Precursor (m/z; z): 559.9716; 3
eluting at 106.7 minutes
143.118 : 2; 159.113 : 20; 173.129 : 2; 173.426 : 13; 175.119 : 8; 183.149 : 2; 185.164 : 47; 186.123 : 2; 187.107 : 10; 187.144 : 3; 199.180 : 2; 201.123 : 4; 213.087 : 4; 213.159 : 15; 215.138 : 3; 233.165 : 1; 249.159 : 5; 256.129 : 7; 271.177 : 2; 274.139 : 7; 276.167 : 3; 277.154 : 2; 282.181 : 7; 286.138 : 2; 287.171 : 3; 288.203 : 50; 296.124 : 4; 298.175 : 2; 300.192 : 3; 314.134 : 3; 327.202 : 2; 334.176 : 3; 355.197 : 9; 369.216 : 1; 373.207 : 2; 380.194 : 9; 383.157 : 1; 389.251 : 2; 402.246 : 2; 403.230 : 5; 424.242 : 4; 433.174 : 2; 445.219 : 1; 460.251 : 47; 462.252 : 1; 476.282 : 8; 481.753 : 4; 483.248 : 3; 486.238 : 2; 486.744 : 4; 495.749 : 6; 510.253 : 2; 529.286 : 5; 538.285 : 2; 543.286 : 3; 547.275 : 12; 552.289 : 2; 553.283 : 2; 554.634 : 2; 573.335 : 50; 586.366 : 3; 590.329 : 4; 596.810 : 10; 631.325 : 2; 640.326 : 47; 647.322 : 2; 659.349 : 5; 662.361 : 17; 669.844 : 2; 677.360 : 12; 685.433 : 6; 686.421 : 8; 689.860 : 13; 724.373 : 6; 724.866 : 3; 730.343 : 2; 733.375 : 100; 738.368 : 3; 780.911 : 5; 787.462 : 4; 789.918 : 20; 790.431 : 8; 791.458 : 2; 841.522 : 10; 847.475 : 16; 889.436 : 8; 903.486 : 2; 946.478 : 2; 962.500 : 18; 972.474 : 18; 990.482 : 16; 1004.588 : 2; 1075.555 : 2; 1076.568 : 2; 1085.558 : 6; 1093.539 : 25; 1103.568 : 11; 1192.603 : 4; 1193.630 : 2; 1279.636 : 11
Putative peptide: VLSVSVMDGKWSITR
ID confidence: 99%
Calculated mass: 1676.8920 Da
Precursor error: +0.6 ppm
Share of listed intensity explained: 54%
Backbone bonds with an ion: 13 of 14
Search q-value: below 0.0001
Protein: Aminoglycoside phosphotransferase domain-containing protein (CLOSTASPAR_00705, C0CUL3)
Observed mass: 1676.893 Da
Order taken from the database: G9-K10
Fragment assignments: y1 (175.119); y2 (276.167); y3 (389.251); y4 (476.282); y5 (662.361); y7 (847.475); y7^2+ (424.242); y8 (962.500); y8^2+ (481.753); y9 (1093.539); y9^2+ (547.275); y10 (1192.603); y10^2+ (596.810); y11 (1279.636); y11^2+ (640.326); y12^2+ (689.860); y13^2+ (733.375); y14^2+ (789.918); b2 (213.159); b3 (300.192); y3-H2O^2+ (186.123); y11-H2O^2+ (631.325); y13-H2O^2+ (724.373); y13-NH3^2+ (724.866); y14-H2O^2+ (780.911); b3-H2O (282.181); a2 (185.164); internal SV-CO (159.113); internal LS-CO (173.129); internal SV (187.107); internal IT-CO (187.144); internal LS (201.123); internal IT (215.138); internal SVS-H2O (256.129); internal SVS (274.139); internal SVSV (373.207); internal SVMD (433.174)
Apparently also in the isolation window: LEHPISPDTLIGDLR, 3+, precursor 559.30. Ions: y2 (288.203); b3 (380.194); y3 (403.230); y4 (460.251); y5 (573.335); b5 (590.329); b6 (677.360); y6 (686.421); y7 (787.462); b8 (889.436); b9 (990.482); b10 (1103.568)

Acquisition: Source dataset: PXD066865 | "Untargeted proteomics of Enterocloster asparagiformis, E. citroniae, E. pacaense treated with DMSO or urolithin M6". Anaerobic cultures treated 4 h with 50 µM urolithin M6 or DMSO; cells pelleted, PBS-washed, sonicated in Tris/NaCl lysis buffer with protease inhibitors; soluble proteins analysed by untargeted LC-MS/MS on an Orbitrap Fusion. Experimental condition: material: cell lysate; treatment: vehicle (DMSO); time: 4 h. Proteins were subjected to digestion with trypsin. Mass spectrometer: Orbitrap Fusion.